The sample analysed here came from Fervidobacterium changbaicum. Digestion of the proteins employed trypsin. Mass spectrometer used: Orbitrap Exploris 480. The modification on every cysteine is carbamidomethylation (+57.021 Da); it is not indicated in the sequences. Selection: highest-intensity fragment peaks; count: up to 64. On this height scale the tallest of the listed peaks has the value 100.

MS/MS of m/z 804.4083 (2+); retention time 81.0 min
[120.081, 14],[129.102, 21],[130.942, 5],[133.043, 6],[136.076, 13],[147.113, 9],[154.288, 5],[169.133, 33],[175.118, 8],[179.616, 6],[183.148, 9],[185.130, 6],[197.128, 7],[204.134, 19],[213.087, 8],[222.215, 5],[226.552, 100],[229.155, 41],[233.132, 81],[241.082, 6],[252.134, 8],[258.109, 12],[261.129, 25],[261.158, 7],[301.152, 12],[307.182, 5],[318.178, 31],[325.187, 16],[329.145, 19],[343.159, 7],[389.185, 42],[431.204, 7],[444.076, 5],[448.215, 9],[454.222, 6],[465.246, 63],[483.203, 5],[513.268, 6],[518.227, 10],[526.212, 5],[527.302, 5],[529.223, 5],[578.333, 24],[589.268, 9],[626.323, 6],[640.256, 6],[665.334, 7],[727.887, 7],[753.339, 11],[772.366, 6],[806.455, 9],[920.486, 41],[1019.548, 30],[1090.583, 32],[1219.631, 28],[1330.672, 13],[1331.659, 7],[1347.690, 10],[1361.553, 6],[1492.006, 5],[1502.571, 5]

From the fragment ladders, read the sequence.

Precursor at m/z 804.4083 and 2+, hence neutral mass 1606.802 Da.

Reading from the C-terminal end, the y series starts at water plus a proton (19.018):
y1 147.113: +128.095 = K
y2 204.134: +57.021 = G
y3 318.178: +114.044 = N
y4 465.246: +147.068 = F
y5 578.333: +113.087 = L/I
y(n) 920.486: +342.153 = residues left unassigned
y(n) 1019.548: +99.062 = V
y(n) 1090.583: +71.035 = A
y(n) 1219.631: +129.048 = E
y(n) 1347.690: +128.059 = Q
Final y -> MH+: 260.12 = a gap that may be L/I + M(+15.99), or P + Y (this step gives no order)

b-ion ladder, read starting at the N-terminus, from a single proton (1.007):
b2 261.129: +260.122 = a gap that may be L/I + M(+15.99), or P + Y (this step gives no order)
b3 389.185: +128.056 = Q
b4 518.227: +129.042 = E
b5 589.268: +71.041 = A

Combined: [gap 260.122]QEAV[gap 342.153]LFNGK. These steps give only the mass of each gap. I and L are not distinguished.

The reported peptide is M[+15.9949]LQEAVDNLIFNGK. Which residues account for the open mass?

260.122 = M[+15.9949]L (calculated 260.119)
342.153 = DNL (calculated 342.154)
Calculated mass 1606.802 Da; observed 1606.802 Da.

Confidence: 0.99
Interpreted peaks: 147.113: y(1) | 204.134: y(2) | 318.178: y(3) | 465.246: y(4) | 578.333: y(5) | 920.486: y(8) | 1019.548: y(9) | 1090.583: y(10) | 1219.631: y(11) | 1347.690: y(12) | 261.129: b(2) | 389.185: b(3) | 518.227: b(4) | 589.268: b(5) | 129.102: y(1)-H2O | 301.152: y(3)-NH3 | 448.215: y(4)-NH3 | 1330.672: y(12)-NH3 | 197.128: b(2)-CH4SO | 325.187: b(3)-CH4SO | 233.132: a(2) | 258.109: int QE | 261.158: int IF | 329.145: int QEA | 343.159: int DNL | 120.081: imm(F)